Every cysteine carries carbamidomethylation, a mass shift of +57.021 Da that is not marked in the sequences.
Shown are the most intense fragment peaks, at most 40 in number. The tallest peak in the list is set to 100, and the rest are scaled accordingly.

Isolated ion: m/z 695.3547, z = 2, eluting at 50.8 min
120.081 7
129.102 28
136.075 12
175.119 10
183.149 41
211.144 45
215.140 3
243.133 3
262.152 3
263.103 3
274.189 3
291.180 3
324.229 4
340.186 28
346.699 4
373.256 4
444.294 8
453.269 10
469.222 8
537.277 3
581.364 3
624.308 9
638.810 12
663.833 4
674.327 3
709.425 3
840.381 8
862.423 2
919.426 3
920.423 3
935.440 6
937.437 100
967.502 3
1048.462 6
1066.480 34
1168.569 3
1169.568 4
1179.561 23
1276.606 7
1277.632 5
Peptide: IPIEPSESFQSR (confident)
Mods: none | Monoisotopic mass: 1388.6936 Da | Mass error: +0.9 ppm | Bond coverage: 9 of 11 | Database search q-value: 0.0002 | Neutral mass: 1388.695 Da
Fragment annotation: 937.44 [y_8], 211.14 [b_2], 183.15 [a_2], 1066.48 [y_9], 340.19 [int(PIE)], 1179.56 [y_10], 638.81 [y_11++], 175.12 [y_1], 453.27 [b_4], 624.31 [y_5], 469.22 [y_8++], 840.38 [y_7], 120.08 [immonium F], 1276.61 [y_11], 1048.46 [y_9-H2O], 324.23 [b_3], 243.13 [int(IE)], 262.15 [y_2], 215.14 [int(IE-CO)], 537.28 [y_4], 919.43 [y_8-H2O]

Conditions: Digestion enzyme: trypsin. Acquisition was done on Q Exactive HF.